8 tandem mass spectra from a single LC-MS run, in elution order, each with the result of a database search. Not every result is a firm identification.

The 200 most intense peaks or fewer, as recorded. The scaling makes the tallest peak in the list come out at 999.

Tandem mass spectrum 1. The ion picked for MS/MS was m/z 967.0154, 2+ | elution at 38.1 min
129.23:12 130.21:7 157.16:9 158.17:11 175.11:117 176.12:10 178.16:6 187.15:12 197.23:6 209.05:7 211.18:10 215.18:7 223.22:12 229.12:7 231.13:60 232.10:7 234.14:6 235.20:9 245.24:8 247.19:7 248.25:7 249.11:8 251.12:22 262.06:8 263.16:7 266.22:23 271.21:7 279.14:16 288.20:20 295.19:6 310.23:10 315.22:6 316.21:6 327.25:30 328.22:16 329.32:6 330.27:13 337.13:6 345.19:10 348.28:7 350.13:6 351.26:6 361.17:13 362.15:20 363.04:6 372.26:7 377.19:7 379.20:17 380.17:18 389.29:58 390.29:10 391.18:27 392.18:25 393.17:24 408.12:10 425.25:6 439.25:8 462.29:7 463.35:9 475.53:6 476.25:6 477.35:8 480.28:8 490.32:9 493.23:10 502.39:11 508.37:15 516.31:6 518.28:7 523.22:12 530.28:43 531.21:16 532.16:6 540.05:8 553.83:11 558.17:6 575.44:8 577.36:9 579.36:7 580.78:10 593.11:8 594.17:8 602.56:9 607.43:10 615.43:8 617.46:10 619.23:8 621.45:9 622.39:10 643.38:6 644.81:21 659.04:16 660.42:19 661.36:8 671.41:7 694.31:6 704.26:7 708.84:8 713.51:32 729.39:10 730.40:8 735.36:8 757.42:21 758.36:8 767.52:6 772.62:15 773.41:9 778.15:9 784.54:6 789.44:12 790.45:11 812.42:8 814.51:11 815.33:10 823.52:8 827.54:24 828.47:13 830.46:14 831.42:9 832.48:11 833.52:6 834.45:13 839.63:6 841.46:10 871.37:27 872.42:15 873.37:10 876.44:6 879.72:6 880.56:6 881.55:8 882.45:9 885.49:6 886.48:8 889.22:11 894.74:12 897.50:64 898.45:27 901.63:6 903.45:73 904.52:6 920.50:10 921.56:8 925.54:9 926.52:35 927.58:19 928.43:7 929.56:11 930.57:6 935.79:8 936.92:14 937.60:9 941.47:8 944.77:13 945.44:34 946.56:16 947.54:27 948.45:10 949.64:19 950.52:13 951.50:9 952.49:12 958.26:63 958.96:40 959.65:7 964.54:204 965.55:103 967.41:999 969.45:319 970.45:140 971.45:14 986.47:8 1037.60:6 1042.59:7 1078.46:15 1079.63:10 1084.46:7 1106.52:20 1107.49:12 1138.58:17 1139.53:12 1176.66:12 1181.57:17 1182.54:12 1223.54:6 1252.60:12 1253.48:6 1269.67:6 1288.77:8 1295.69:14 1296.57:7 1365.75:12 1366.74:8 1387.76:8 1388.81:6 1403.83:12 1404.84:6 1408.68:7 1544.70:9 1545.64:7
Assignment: KHLEINPDHPIVETLR plus a sodium ion in place of a proton (+21.982 Da), site not determined
ID confidence: fairly high, 90%
Not ruled out: none close
Peaks accounted for:
| m/z | ion |
|---|---|
| 157.16 | y1-18 |
| 175.11 | y1 |
| 248.25 | b2-18 |
| 249.11 | b2-17 |
| 266.22 | b2 |
| 271.21 | y2-17 |
| 288.20 | y2 |
| 361.17 | b3-18 |
| 362.15 | b3-17 |
| 363.04 | b3-17 M+1 |
| 372.26 | y3-17 |
| 379.20 | b3 |
| 389.29 | y3 |
| 390.29 | y3 M+1 |
| 518.28 | y4 |
| 530.28 | b4 |
| 531.21 | b4 M+1 |
| 617.46 | y5 |
| 643.38 | b5 |
| 713.51 | y6-17 |
| 729.39 | a6 |
| 757.42 | b6 |
| 758.36 | b6 M+1 |
| 827.54 | y7 |
| 828.47 | y7 M+1 |
| 903.45 | y15^2 |
| 947.54 | y8-17 |
| 948.45 | y8-17 M+1 |
| 952.49 | b8-17 |
| 958.26 | parent-18^2 |
| 958.96 | parent-17^2 |
| 964.54 | y8 |
| 965.55 | y8 M+1 |
| 969.45 | b8 |
| 970.45 | b8 M+1 |
| 1106.52 | b9 |
| 1107.49 | b9 M+1 |
| 1176.66 | y10 |
| 1403.83 | y12 |
| 1404.84 | y12 M+1 |
| 1544.70 | b13 |
| 1545.64 | b13 M+1 |

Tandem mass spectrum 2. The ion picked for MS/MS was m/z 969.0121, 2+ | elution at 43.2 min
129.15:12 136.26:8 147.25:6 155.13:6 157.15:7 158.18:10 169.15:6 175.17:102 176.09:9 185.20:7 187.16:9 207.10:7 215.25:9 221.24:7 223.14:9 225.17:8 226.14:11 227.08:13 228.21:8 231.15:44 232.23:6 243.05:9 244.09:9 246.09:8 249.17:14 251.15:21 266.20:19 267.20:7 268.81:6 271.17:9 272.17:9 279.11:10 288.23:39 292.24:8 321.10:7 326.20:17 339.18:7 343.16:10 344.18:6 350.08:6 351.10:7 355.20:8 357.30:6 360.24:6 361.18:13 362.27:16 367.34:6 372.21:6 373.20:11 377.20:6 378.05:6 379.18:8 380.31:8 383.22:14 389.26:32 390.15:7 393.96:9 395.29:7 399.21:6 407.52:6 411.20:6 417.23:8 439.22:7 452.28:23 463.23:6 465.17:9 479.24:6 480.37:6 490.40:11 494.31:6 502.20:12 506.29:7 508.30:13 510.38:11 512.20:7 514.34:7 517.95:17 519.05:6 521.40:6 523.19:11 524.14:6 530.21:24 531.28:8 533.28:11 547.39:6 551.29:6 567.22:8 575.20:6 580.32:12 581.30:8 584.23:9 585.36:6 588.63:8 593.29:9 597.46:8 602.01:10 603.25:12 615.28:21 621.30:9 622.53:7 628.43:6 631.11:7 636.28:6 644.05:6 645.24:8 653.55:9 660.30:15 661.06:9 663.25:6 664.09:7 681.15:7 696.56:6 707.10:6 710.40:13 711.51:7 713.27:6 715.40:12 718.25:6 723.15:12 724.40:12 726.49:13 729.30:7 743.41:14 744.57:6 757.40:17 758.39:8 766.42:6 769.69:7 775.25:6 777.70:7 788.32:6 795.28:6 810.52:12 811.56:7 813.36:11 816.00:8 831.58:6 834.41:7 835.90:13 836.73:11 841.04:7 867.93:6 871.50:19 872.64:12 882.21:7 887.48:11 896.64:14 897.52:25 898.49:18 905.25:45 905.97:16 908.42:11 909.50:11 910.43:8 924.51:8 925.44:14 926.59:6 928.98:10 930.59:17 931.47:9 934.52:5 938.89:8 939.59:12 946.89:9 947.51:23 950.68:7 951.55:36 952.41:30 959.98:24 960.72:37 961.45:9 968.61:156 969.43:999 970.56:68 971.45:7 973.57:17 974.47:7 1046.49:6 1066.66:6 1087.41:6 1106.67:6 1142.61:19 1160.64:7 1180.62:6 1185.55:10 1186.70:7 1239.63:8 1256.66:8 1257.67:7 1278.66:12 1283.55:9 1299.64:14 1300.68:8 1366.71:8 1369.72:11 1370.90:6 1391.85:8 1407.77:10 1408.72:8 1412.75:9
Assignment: none found

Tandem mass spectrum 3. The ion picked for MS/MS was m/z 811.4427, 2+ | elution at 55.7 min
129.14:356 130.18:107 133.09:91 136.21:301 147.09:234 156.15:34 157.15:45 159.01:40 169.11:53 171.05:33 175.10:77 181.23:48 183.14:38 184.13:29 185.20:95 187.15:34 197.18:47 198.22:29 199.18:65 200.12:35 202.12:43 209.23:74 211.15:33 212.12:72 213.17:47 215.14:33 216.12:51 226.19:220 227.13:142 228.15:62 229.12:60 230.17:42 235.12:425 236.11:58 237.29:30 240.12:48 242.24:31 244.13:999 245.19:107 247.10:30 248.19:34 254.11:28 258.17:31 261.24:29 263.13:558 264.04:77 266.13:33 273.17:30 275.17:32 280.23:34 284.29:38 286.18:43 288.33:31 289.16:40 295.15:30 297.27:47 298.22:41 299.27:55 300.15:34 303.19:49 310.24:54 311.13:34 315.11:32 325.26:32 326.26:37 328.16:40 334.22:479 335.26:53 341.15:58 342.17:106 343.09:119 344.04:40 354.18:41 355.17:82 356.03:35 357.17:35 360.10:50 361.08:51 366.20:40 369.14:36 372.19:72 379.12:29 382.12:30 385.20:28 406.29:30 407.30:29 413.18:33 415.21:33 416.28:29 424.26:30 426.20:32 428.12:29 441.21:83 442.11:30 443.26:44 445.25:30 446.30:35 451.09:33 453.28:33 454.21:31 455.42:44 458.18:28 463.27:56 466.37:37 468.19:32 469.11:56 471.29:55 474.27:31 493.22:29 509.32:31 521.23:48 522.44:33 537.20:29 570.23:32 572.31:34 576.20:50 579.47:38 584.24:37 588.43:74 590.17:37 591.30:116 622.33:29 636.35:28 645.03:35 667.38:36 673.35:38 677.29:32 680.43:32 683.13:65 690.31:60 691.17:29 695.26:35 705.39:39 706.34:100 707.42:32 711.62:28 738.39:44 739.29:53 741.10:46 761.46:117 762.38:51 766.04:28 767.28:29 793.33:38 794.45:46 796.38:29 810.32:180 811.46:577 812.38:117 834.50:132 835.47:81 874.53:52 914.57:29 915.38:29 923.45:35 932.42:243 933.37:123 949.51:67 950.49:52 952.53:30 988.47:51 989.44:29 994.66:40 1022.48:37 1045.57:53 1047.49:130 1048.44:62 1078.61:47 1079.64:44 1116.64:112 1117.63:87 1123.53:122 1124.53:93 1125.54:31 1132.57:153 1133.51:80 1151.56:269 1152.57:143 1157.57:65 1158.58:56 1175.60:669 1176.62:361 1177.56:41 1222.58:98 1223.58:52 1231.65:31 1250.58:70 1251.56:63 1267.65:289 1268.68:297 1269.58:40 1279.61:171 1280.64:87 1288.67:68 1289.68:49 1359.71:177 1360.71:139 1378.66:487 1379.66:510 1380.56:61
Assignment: VYALPEDLVEVKPK and a sodium ion in place of a proton (+21.982 Da), position not fixed by the fragments
ID confidence: fairly high, 90%
Not ruled out: none close
Peaks accounted for:
| m/z | ion |
|---|---|
| 129.14 | y1-18 |
| 136.21 | immonium Y |
| 147.09 | y1 |
| 226.19 | y2-18 |
| 235.12 | a2 |
| 244.13 | y2 |
| 263.13 | b2 |
| 334.22 | b3 |
| 354.18 | y3-18 |
| 355.17 | y3-17 |
| 372.19 | y3 |
| 453.28 | y4-18 |
| 471.29 | y4 |
| 622.33 | y5 |
| 673.35 | b6 |
| 834.50 | y7 |
| 835.47 | y7 M+1 |
| 932.42 | y8-17 |
| 933.37 | y8-17 M+1 |
| 949.51 | y8 |
| 950.49 | y8 M+1 |
| 1078.61 | y9 |
| 1123.53 | a10 |
| 1151.56 | b10 |
| 1152.57 | b10 M+1 |
| 1157.57 | y10-18 |
| 1175.60 | y10 |
| 1176.62 | y10 M+1 |
| 1222.58 | a11 |
| 1250.58 | b11 |
| 1251.56 | b11 M+1 |
| 1288.67 | y11 |
| 1289.68 | y11 M+1 |
| 1359.71 | y12 |
| 1378.66 | b12 |
| 1379.66 | b12 M+1 |

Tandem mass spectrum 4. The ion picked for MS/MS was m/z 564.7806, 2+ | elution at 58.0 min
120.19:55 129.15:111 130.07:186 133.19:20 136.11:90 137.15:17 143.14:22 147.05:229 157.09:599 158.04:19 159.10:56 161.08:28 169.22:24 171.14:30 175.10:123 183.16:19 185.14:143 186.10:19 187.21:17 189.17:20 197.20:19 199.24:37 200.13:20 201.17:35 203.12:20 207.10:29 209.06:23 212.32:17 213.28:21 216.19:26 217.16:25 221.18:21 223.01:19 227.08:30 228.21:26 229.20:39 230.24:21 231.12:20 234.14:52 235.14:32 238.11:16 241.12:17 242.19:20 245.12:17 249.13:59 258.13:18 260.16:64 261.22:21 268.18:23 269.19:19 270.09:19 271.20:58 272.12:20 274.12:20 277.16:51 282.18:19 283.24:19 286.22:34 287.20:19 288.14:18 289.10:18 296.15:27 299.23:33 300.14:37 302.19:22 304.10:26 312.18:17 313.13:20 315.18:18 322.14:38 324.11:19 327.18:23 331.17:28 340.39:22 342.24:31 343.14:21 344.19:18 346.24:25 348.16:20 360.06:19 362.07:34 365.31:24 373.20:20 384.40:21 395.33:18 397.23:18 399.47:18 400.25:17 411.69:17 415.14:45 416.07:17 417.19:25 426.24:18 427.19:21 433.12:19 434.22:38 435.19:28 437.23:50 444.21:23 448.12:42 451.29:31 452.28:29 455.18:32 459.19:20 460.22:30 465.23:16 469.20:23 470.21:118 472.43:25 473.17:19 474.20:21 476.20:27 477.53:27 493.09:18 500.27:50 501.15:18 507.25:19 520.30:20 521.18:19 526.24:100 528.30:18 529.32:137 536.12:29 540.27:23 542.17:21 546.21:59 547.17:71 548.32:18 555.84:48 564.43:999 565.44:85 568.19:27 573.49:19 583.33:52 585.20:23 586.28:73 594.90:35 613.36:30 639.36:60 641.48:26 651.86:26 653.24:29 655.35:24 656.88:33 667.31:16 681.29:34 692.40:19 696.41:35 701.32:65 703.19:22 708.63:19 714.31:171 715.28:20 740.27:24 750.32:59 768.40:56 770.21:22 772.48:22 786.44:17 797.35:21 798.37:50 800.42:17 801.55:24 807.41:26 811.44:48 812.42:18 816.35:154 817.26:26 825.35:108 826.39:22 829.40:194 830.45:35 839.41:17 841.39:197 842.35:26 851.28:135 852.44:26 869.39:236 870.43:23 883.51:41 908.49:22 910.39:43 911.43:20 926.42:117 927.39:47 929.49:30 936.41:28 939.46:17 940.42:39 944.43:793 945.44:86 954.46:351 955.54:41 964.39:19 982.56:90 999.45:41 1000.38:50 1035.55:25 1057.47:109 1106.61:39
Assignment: ALDDMISTLK with a sodium ion in place of a proton (+21.982 Da); the site is not settled
ID confidence: fairly high, 90%
Not ruled out: none close
Peaks accounted for:
| m/z | ion |
|---|---|
| 129.15 | y1-18 |
| 130.07 | y1-17 |
| 147.05 | y1 |
| 157.09 | a2 |
| 185.14 | b2 |
| 260.16 | y2 |
| 282.18 | b3-18 |
| 300.14 | b3 |
| 437.23 | b4 |
| 529.32 | y9^2 |
| 568.19 | b5 |
| 681.29 | b6 |
| 692.40 | y6 |
| 750.32 | b7-18 |
| 768.40 | b7 |
| 811.44 | y7-18 |
| 829.40 | y7 |
| 830.45 | y7 M+1 |
| 841.39 | a8 |
| 851.28 | b8-18 |
| 852.44 | b8-18 M+1 |
| 869.39 | b8 |
| 870.43 | b8 M+1 |
| 926.42 | y8-18 |
| 944.43 | y8 |
| 945.44 | y8 M+1 |
| 954.46 | a9 |
| 964.39 | b9-18 |
| 982.56 | b9 |
| 1057.47 | y9 |

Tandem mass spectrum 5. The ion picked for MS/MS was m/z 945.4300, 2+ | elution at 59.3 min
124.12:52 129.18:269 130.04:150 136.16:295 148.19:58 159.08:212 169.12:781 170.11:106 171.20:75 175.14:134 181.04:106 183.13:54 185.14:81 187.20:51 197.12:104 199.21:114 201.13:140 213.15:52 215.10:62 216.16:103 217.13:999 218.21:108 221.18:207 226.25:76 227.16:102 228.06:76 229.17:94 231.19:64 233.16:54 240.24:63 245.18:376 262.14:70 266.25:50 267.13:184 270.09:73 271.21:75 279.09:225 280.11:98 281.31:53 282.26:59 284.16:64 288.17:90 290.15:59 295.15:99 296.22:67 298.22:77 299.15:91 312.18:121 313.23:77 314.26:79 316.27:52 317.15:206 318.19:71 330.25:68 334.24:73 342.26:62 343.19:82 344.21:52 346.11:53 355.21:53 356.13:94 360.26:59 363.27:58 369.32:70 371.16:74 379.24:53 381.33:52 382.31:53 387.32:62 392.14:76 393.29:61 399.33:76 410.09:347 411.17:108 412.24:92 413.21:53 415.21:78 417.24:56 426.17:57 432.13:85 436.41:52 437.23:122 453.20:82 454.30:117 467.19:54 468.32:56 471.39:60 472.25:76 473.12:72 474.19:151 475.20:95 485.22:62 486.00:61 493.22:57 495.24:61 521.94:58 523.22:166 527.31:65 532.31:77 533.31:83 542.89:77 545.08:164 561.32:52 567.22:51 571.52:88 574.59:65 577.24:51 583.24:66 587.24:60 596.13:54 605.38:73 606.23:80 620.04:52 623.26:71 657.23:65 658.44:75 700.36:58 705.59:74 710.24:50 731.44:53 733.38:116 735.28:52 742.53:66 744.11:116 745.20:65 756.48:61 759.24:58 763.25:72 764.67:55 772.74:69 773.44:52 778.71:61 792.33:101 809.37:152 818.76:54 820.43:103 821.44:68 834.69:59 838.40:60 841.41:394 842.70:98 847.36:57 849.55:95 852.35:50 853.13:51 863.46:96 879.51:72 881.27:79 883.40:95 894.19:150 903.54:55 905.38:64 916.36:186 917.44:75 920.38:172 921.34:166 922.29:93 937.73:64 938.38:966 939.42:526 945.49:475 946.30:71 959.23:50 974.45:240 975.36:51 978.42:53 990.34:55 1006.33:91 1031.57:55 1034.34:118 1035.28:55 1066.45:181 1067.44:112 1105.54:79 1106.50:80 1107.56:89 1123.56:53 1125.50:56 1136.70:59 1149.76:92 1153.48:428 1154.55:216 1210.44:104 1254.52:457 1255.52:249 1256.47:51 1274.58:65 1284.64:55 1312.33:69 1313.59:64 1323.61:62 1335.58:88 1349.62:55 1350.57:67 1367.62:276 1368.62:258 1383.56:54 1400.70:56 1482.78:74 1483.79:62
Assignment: IMYDLTSKPPGTTEWE, carrying a sodium ion in place of a proton (+21.982 Da) at an undetermined site
ID confidence: fairly high, 90%
Not ruled out: none close
Peaks accounted for:
| m/z | ion |
|---|---|
| 136.16 | immonium Y |
| 159.08 | immonium W |
| 217.13 | a2 |
| 227.16 | b2-18 |
| 245.18 | b2 |
| 356.13 | y2 |
| 485.22 | y3 |
| 495.24 | a4 |
| 523.22 | b4 |
| 744.11 | y6 |
| 745.20 | y6 M+1 |
| 841.41 | y7 |
| 920.38 | y8-18 |
| 938.38 | y8 |
| 939.42 | y8 M+1 |
| 1031.57 | b9-18 |
| 1066.45 | y9 |
| 1067.44 | y9 M+1 |
| 1153.48 | y10 |
| 1154.55 | y10 M+1 |
| 1254.52 | y11 |
| 1255.52 | y11 M+1 |
| 1349.62 | y12-18 |
| 1350.57 | y12-17 |
| 1367.62 | y12 |
| 1368.62 | y12 M+1 |

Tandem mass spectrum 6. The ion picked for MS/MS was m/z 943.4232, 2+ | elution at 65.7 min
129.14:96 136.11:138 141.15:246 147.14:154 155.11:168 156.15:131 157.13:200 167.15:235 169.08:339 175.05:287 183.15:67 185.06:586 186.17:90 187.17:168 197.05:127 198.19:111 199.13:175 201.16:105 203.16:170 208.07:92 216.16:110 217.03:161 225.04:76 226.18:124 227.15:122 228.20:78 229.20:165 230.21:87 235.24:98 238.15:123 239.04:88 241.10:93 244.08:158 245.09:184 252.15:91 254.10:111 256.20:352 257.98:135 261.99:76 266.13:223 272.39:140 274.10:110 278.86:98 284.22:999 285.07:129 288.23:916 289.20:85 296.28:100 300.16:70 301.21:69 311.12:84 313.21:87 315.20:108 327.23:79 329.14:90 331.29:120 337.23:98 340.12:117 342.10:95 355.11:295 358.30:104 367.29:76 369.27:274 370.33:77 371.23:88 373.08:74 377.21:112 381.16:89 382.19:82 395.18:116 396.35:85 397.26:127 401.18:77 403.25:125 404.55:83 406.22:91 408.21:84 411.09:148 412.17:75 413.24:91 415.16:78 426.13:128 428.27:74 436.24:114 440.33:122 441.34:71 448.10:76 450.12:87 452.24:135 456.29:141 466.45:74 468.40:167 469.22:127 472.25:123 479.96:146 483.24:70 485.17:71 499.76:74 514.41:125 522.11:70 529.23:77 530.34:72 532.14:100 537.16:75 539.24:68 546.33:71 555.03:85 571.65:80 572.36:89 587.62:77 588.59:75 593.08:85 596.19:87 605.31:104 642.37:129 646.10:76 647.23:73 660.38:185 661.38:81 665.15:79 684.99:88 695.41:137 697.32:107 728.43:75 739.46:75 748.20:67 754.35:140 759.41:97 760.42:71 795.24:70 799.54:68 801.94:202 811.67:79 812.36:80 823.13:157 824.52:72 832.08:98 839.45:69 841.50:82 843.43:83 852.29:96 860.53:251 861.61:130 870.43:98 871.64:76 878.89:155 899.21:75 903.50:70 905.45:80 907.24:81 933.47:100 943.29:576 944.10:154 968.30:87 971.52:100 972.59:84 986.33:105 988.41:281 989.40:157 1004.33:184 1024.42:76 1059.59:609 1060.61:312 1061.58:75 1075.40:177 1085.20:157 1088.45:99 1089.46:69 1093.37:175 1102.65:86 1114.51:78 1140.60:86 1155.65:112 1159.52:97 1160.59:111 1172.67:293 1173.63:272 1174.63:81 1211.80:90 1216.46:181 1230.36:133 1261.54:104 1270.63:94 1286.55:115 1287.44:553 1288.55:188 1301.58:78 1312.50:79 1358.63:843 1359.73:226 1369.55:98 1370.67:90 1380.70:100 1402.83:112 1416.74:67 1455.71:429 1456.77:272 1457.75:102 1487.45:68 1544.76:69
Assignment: DEPSVAAMVYPFTGDHK with a sodium ion in place of a proton (+21.982 Da); the site is not settled
ID confidence: fairly high, 90%
Not ruled out: none close
Peaks accounted for:
| m/z | ion |
|---|---|
| 129.14 | y1-18 |
| 136.11 | immonium Y |
| 147.14 | y1 |
| 217.03 | a2 |
| 245.09 | b2 |
| 266.13 | y2-18 |
| 284.22 | y2 |
| 342.10 | b3 |
| 401.18 | a4 |
| 411.09 | b4-18 |
| 642.37 | a7 |
| 986.33 | y8 |
| 1160.59 | b11 |
| 1216.46 | y10 |
| 1287.44 | y11 |
| 1288.55 | y11 M+1 |
| 1358.63 | y12 |
| 1359.73 | y12 M+1 |
| 1544.76 | y14 |

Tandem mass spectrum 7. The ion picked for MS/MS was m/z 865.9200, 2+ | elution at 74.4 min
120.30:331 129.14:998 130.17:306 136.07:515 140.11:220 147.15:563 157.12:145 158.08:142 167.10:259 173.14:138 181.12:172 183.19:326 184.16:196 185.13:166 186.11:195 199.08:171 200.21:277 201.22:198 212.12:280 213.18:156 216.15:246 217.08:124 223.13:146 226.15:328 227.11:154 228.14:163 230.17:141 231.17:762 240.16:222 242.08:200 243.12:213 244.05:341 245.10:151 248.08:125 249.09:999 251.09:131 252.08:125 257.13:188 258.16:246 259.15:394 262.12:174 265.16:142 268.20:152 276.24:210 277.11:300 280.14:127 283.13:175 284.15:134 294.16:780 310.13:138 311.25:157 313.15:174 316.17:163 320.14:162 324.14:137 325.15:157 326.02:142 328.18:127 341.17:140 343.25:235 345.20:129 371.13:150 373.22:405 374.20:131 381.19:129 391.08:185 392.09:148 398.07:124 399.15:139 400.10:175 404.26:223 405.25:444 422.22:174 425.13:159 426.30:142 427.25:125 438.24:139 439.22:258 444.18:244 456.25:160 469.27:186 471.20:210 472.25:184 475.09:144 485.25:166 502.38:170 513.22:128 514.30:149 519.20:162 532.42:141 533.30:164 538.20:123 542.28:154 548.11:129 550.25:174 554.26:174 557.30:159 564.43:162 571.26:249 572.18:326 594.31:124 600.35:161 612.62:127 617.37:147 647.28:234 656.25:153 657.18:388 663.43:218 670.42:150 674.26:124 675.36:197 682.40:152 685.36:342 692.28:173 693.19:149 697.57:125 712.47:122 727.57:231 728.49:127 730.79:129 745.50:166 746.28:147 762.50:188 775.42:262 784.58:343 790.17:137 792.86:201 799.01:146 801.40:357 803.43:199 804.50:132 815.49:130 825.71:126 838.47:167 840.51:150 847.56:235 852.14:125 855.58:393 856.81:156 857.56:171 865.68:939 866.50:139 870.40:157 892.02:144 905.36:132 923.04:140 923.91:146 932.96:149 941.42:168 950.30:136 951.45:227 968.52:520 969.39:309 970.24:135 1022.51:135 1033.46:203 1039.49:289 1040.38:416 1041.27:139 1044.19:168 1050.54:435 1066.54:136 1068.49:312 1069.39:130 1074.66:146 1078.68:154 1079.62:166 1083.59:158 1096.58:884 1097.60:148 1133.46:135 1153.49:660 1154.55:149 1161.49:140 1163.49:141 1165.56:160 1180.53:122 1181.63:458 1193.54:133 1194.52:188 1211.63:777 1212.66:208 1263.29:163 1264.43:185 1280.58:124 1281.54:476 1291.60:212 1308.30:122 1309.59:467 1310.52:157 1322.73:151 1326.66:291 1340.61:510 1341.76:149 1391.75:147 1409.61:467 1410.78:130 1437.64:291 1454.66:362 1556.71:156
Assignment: no reliable match

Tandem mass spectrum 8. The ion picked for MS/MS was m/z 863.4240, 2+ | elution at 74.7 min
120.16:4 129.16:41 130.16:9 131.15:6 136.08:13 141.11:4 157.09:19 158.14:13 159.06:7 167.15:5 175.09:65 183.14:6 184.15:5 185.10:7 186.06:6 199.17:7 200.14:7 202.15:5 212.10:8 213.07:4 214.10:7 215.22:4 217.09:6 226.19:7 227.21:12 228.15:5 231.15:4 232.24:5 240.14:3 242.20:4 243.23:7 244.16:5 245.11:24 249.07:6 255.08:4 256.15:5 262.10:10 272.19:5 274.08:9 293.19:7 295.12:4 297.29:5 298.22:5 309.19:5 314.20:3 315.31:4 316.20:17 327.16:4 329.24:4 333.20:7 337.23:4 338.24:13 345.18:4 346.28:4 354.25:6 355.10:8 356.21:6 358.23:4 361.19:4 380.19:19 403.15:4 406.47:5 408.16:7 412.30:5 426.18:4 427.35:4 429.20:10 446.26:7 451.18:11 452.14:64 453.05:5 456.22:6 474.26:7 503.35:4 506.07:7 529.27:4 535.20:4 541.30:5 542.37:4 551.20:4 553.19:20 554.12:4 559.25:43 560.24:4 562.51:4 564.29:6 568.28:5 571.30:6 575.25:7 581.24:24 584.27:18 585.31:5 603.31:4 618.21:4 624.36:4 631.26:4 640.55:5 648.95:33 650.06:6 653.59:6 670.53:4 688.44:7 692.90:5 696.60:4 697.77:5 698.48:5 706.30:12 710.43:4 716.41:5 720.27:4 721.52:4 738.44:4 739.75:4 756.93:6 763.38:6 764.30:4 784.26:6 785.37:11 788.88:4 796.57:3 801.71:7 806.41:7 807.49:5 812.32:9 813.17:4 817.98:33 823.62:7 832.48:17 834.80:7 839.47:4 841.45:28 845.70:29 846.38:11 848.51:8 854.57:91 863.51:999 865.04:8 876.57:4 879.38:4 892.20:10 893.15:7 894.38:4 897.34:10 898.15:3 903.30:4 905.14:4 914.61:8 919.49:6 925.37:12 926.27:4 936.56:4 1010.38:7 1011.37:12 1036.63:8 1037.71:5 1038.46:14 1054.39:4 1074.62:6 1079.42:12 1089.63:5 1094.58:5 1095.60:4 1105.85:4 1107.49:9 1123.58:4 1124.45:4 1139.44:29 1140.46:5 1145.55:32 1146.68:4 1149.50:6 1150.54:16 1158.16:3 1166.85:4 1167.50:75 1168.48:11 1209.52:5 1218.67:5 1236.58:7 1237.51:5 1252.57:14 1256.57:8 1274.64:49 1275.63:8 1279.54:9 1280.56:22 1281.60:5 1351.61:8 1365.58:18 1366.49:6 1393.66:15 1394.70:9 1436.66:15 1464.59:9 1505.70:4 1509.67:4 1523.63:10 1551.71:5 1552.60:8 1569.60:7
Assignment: GVGTDEAC(cam)LIEILASR plus a sodium ion in place of a proton (+21.982 Da), site not determined
ID confidence: fairly high, 90%
Not ruled out: none close
Peaks accounted for:
| m/z | ion |
|---|---|
| 129.16 | a2 |
| 157.09 | b2 |
| 175.09 | y1 |
| 214.10 | b3 |
| 245.11 | y2-17 |
| 262.10 | y2 |
| 316.20 | y3-17 |
| 333.20 | y3 |
| 429.20 | y4-17 |
| 446.26 | y4 |
| 452.14 | b5 |
| 453.05 | b5 M+1 |
| 541.30 | y5-18 |
| 553.19 | a6 |
| 559.25 | y5 |
| 560.24 | y5 M+1 |
| 581.24 | b6 |
| 688.44 | y6 |
| 706.30 | y12^2 |
| 785.37 | y14^2 |
| 812.32 | b8 |
| 813.17 | b8 M+1 |
| 854.57 | parent-18^2 |
| 897.34 | a9 |
| 914.61 | y8 |
| 925.37 | b9 |
| 926.27 | b9 M+1 |
| 1038.46 | b10 |
| 1074.62 | y9 |
| 1145.55 | y10 |
| 1146.68 | y10 M+1 |
| 1149.50 | b11-18 |
| 1167.50 | b11 |
| 1168.48 | b11 M+1 |
| 1252.57 | a12 |
| 1274.64 | y11 |
| 1275.63 | y11 M+1 |
| 1280.56 | b12 |
| 1281.60 | b12 M+1 |
| 1393.66 | b13 |
| 1394.70 | b13 M+1 |
| 1436.66 | a14 |
| 1464.59 | b14 |

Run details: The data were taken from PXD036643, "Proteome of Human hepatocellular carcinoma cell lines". This sample is of Homo sapiens origin. Proteomic profiling of nine commonly used hepatocellular carcinoma cell lines, with each cell line's digest fractionated by high-pH reversed-phase chromatography into six fractions and analysed by data-dependent LC-MS/MS. The aim is a proteome overview of the cell lines and a spectral library for DIA quantification. The runs here are the six fractions of one replicate of the HCCLM3 cell line. The sample: run type: fraction series; strain: HCCLM3; material: cultured cells; health: hepatocellular carcinoma; medium: DMEM with 10% fetal bovine serum; extract: whole-cell lysate tryptic peptides, high-pH reversed-phase fractionated; fraction: 4. The peptides come from proteins digested with trypsin. Fragmentation by HCD; spectra measured on Q Exactive HF. Fragments were measured at unit resolution, so match them within 0.5 m/z.